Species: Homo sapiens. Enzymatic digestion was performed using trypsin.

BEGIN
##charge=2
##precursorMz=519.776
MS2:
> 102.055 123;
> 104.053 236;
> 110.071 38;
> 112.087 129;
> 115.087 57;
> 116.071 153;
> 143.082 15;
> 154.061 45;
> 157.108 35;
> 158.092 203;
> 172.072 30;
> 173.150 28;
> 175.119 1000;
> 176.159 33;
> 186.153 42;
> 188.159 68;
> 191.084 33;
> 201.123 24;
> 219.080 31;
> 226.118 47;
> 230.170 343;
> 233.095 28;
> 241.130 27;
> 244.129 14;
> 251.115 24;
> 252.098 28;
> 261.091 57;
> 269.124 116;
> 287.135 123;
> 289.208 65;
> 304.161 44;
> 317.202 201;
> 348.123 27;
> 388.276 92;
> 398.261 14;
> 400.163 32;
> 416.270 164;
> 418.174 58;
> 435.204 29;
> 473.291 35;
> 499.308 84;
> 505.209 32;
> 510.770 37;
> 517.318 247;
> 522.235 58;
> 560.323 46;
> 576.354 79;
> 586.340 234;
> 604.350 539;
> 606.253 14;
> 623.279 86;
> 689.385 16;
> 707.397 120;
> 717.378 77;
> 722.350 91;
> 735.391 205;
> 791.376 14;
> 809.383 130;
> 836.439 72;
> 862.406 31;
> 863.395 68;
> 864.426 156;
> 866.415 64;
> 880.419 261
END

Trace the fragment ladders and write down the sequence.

Precursor m/z = 519.776, charge = 2+, neutral mass = 1037.537 Da.

Take water plus a proton (19.018) as the start and read the y series from the C-terminus:
y1 175.119: +156.101 = R
y2 304.161: +129.042 = E
y3 435.204: +131.043 = M
y4 522.235: +87.031 = S
y5 623.279: +101.044 = T
y6 722.350: +99.071 = V
End of the y ladder to MH+: 316.19 = S with the terminal +229.16

From the N-terminus, the b series, with one proton (1.007) as its origin:
b1 317.202: +316.195 = S with the terminal +229.16
b2 416.270: +99.068 = V
b3 517.318: +101.048 = T
b4 604.350: +87.032 = S
b5 735.391: +131.041 = M
b6 864.426: +129.035 = E
Remainder from the last b ion to MH+ minus water: 156.11 = R

Result: (tmt)-SVTSMER, 1037.538 Da (calculated).

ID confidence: almost certain
Peak assignments:
175.119  y1
304.161  y2
435.204  y3
522.235  y4
623.279  y5
722.350  y6
317.202  b1
416.270  b2
517.318  b3
604.350  b4
735.391  b5
864.426  b6
157.108  y1-H2O
158.092  y1-NH3
287.135  y2-NH3
418.174  y3-NH3
505.209  y4-NH3
606.253  y5-NH3
398.261  b2-H2O
499.308  b3-H2O
586.340  b4-H2O
717.378  b5-H2O
289.208  a1
388.276  a2
576.354  a4
707.397  a5
836.439  a6
510.770  parent-H2O++
191.084  internal-SM-CO
201.123  internal-VT
219.080  internal-SM
233.095  internal-ME-CO
261.091  internal-ME
348.123  internal-SME
102.055  imm E
104.053  imm M
112.087  imm R-NH3
230.170  whole tag